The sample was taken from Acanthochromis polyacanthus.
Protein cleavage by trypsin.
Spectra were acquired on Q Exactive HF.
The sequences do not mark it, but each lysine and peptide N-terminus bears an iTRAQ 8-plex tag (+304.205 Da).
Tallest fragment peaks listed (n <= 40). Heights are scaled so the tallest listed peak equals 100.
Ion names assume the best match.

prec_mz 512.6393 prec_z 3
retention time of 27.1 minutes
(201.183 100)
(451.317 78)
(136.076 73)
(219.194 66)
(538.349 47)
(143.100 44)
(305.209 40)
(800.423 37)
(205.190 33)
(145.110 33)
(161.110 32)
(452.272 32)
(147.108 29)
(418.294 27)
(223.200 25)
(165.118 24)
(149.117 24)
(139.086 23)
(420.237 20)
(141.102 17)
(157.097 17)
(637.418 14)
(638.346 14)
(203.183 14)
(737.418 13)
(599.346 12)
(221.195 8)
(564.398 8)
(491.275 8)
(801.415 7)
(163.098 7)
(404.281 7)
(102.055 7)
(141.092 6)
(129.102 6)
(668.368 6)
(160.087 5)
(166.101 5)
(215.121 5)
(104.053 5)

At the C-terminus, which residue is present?
Lysine, symbol K.

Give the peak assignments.
tag ion (305.209); y1 (451.317); y2 (538.349); b2 (599.346); y3 (637.418); b3-H2O (668.368); b4 (800.423)

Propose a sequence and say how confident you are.
#1 FFSNVVSK - 0.99

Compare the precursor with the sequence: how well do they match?
Error in ppm: -0.5 (calculated m/z 512.6396).

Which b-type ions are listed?
b2 and b4.

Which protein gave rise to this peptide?
Bifunctional purine biosynthesis protein ATIC (A0A3Q1HLX2), residues 399 to 406; number of other genes with the same peptide: 1.

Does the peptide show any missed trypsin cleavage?
Missed sites: 0.